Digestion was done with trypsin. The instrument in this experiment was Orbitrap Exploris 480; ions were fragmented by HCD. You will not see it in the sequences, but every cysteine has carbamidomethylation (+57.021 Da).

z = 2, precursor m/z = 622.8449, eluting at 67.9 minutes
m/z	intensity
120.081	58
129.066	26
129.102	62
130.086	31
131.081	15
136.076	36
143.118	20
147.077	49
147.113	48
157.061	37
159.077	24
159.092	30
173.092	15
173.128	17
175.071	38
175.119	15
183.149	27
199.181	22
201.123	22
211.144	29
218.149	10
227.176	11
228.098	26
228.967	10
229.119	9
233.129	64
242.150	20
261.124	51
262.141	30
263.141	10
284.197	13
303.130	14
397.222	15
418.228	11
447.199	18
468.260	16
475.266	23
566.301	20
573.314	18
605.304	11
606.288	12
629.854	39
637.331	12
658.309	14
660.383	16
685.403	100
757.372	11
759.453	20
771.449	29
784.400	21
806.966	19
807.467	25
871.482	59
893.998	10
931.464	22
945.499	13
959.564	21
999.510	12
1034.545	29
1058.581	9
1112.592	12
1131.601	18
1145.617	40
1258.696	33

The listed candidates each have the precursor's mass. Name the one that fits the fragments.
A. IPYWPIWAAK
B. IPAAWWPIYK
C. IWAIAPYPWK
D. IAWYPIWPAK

Option A.

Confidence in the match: confident, 99%
Peaks accounted for: 685.403 y6 | 129.102 y1-18 | 871.482 y7 | 147.113 y1 | 136.076 Imm-Y | 130.086 y1-17 | 159.092 Imm-W | 1034.545 y8 | 211.144 b2 | 183.149 a2 | 475.266 y4 | 201.123 y2-17 | 566.301 y9^2 | 447.199 internal-PYW | 1131.601 y9 | 468.260 internal-PIWA | 397.222 internal-WPI | 218.149 y2